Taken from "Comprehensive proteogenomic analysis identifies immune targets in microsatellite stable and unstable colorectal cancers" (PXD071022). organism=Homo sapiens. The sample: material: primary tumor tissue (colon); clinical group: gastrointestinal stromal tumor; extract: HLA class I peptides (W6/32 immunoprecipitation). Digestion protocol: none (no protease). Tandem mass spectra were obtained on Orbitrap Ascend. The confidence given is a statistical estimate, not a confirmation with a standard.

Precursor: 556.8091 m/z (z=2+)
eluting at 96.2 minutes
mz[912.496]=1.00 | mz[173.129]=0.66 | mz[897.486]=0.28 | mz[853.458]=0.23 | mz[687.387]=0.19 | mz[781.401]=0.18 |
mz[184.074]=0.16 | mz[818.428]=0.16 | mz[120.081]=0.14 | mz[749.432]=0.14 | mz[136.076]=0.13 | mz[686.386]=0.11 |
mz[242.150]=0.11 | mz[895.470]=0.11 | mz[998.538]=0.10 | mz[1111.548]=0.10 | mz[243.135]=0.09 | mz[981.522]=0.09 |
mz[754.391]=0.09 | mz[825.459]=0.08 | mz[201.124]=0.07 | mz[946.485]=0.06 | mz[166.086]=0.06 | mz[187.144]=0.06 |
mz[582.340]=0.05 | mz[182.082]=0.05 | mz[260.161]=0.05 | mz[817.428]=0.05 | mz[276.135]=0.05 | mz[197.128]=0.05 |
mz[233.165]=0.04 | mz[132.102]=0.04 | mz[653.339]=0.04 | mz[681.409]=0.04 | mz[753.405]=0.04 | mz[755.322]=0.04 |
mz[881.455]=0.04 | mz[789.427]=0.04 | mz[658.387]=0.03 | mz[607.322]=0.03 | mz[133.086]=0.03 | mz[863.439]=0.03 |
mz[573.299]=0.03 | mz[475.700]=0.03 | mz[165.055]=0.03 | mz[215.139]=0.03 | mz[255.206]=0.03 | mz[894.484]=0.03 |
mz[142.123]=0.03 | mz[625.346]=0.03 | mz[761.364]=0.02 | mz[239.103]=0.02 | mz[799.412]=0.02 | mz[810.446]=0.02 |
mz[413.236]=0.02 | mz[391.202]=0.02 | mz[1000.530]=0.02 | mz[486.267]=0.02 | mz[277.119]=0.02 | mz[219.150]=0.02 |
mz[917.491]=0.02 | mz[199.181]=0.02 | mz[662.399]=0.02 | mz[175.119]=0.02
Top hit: SIYSRFVQL
Match probability: 99%
Alternatives: none close
Mods: none
Molecular formula: C52H81N13O14
Mass error: +0.9 ppm
Share of listed intensity explained: 55%
Bond coverage: 7 of 8
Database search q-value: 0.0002
Protein match: Polyphosphoinositide phosphatase (FIG4, Q92562)
Position in protein: 816-824
Taxon: Homo sapiens
Fragment assignments:
* 132.102 = y1
* 260.161 = y2
* 662.399 = y5
* 749.432 = y6
* 912.496 = y7
* 201.124 = b2
* 607.322 = b5
* 754.391 = b6
* 853.458 = b7
* 981.522 = b8
* 242.150 = y2-H2O
* 243.135 = y2-NH3
* 894.484 = y7-H2O
* 895.470 = y7-NH3
* 173.129 = a2
* 825.459 = a7
* 120.081 = imm F
* 136.076 = imm Y